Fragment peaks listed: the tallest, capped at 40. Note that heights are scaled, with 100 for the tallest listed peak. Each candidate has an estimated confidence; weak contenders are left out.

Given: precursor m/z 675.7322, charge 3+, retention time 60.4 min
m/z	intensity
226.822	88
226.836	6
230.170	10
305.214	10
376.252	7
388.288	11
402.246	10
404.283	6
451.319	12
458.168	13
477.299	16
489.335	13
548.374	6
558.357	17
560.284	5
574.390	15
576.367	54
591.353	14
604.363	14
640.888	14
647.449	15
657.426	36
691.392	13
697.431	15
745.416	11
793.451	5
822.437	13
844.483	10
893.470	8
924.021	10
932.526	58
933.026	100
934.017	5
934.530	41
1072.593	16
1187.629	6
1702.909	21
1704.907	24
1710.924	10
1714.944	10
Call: [TMTpro]-TK[TMTpro]DVEVLTEQVR
Estimated probability: 90%
Modified residues: a TMTpro tag on the N-terminus and a TMTpro tag on K2 | Precursor error: -0.8 ppm | Bond coverage: 6 of 11 | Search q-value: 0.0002 | Measured neutral mass: 2024.175 Da
Fragment matches: [(305.214, "cleaved tag"), (402.246, "y3"), (477.299, "b3²⁺"), (591.353, "b5²⁺"), (640.888, "b6²⁺"), (697.431, "b7²⁺"), (745.416, "y6"), (844.483, "y7"), (1072.593, "y9"), (1187.629, "y10")]

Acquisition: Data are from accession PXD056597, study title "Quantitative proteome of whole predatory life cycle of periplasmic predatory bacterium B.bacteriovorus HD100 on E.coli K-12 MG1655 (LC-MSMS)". Sample origin: Bdellovibrio bacteriovorus HD100. Sample conditions: strain: HD100 and K-12 MG1655; material: cell pellet; genotype: wild type; medium: Ca/HEPES buffer. Peptides were generated by digestion with trypsin. The peptides were measured on Orbitrap Fusion Lumos.